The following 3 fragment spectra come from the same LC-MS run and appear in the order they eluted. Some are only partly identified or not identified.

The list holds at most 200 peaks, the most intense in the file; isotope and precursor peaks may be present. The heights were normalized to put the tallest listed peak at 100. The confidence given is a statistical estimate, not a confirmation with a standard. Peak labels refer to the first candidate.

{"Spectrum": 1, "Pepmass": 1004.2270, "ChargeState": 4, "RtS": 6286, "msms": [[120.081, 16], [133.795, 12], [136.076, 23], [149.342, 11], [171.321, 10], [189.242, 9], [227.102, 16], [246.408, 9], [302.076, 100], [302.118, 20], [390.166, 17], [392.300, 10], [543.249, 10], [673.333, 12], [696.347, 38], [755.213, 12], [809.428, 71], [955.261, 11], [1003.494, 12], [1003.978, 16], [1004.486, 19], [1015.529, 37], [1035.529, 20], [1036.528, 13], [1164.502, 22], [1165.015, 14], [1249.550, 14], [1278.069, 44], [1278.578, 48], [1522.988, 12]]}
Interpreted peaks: 120.08 (imm F); 136.08 (imm Y); 227.10 (int PE); 390.17 (int PEY); 673.33 (b12^2+); 696.35 (b7); 809.43 (b8); 1003.98 (precursor^4+); 1015.53 (y9); 1035.53 (b10); 1036.53 (b10 isotope); 1164.50 (y20^2+); 1249.55 (y22^2+); 1278.07 (y23^2+); 1278.58 (y23^2+ isotope)
Call: ARNPAADIPEYFLGGIDQDQSNDHMELPSPLQC(+57.02)SVK as its M+1 isotope
Assignment confidence: tentative

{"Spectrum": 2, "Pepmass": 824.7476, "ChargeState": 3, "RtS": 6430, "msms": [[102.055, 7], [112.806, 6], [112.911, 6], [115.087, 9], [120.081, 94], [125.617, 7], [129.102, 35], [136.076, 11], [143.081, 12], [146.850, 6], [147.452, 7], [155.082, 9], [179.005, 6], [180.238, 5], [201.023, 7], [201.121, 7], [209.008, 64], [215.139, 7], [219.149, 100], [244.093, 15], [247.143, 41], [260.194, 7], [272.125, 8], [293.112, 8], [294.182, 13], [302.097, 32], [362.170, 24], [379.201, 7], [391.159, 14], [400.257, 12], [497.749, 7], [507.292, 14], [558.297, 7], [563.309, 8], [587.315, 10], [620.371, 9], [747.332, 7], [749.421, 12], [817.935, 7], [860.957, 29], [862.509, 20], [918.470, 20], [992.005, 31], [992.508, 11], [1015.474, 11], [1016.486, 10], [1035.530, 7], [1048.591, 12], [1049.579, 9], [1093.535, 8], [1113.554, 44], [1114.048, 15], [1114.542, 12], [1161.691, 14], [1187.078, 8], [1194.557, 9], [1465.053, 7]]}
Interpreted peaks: 102.06 (imm E); 120.08 (imm F); 129.10 (y1-H2O); 201.12 (int IS); 219.15 (a2); 244.09 (int DQ); 247.14 (b2); 294.18 (y2); 362.17 (b3); 391.16 (int FDQ); 507.29 (y5); 620.37 (y6); 747.33 (b14-H2O^2+); 749.42 (y7); 860.96 (y17^2+); 862.51 (y8); 918.47 (y18^2+); 992.01 (y19^2+); 992.51 (y19^2+ isotope); 1048.59 (y10); 1113.55 (y21^2+); 1114.05 (y21^2+ isotope); 1114.54 (y21^2+ 2nd isotope); 1161.69 (y11); 1187.08 (y22^2+)
Call: VFDQFDSN(+0.98)GDGKISVLELGGVFK
Assignment confidence: fairly confident

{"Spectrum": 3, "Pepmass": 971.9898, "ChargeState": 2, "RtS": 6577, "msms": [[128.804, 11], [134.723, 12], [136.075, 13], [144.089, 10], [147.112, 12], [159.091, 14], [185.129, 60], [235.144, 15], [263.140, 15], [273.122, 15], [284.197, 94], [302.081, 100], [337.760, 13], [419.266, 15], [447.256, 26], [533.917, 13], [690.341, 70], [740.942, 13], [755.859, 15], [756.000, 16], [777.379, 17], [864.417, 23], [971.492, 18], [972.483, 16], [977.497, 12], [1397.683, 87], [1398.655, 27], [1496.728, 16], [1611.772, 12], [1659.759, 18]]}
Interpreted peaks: 136.08 (imm Y); 147.11 (y1); 159.09 (imm W); 185.13 (b2); 235.14 (int VY-CO); 263.14 (int VY); 284.20 (b3); 419.27 (a4); 447.26 (b4); 690.34 (y5); 777.38 (y6); 864.42 (y7); 977.50 (y8); 1397.68 (y12); 1496.73 (y13); 1659.76 (y14)
Call: ALVYVGTDFLSSPLW(+31.99)DK
Assignment confidence: fairly confident

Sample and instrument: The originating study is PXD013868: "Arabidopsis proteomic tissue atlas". The specimen is from Arabidopsis thaliana. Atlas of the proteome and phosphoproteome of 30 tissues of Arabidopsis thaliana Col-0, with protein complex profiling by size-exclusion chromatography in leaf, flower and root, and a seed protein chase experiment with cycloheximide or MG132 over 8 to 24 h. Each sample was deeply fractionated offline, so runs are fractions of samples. Recorded for this sample: strain: Columbia-0; genotype: wild type. Digestion was done with trypsin. Note that the data were acquired on Q Exactive HF with HCD fragmentation.